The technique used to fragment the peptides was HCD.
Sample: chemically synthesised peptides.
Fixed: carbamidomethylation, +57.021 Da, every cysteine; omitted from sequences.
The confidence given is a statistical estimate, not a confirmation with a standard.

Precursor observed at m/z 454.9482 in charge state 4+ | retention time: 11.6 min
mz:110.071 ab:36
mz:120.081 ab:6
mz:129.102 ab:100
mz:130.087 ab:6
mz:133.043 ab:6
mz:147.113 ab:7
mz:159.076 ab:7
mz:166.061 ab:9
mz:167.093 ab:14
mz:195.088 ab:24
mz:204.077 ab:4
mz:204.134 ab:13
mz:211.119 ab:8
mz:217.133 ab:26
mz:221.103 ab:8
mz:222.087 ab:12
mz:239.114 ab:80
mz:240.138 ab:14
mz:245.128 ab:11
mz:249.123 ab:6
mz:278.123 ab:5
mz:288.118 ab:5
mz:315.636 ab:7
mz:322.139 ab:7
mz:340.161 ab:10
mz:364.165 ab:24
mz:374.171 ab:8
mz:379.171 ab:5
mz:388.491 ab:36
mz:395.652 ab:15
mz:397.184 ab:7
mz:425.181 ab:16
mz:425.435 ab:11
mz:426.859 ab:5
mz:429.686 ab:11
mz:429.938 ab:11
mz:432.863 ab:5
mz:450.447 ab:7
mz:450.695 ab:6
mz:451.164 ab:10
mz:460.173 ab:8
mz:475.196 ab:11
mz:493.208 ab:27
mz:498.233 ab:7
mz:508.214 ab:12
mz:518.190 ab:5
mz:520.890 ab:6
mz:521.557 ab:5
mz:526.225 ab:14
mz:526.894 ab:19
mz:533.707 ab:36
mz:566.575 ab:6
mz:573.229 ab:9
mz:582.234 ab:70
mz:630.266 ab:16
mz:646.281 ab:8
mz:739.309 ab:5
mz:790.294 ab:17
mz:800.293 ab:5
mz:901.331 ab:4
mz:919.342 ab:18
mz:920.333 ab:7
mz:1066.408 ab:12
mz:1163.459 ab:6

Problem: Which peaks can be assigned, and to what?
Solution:
y1-18	129.102
b2	239.114
y9^2	582.234
y8^2	533.707
H immonium	110.071
y9^3	388.491
y4	493.208
PF-28 internal	217.133
y3	364.165
y13^3	526.894
y7	919.342
y6	790.294
y5	630.266
y6^2	395.652
b5	526.225
y2	204.134
y8	1066.408
b5-18	508.214
y4-18	475.196
PF internal	245.128
y14^4 M+1	429.938
y14^4	429.686
b3	340.161
y7-18^2	451.164
y9-18^2	573.229
y7^2	460.173
a2	211.119
PFE internal	374.171
y10^2	646.281
b2-18	221.103
TG internal	159.076
b4	397.184
parent-18^4	450.447
a5	498.233
y5^2	315.636
y1	147.113
y1-17	130.087
y9	1163.459
C(cam) immonium	133.043
F immonium	120.081
parent-17^4	450.695
y12^2	739.309
b4-18	379.171
TGE internal	288.118
y7-18	901.331

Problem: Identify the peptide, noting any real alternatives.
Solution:
#1 THTGEKPFECHECGK | 99%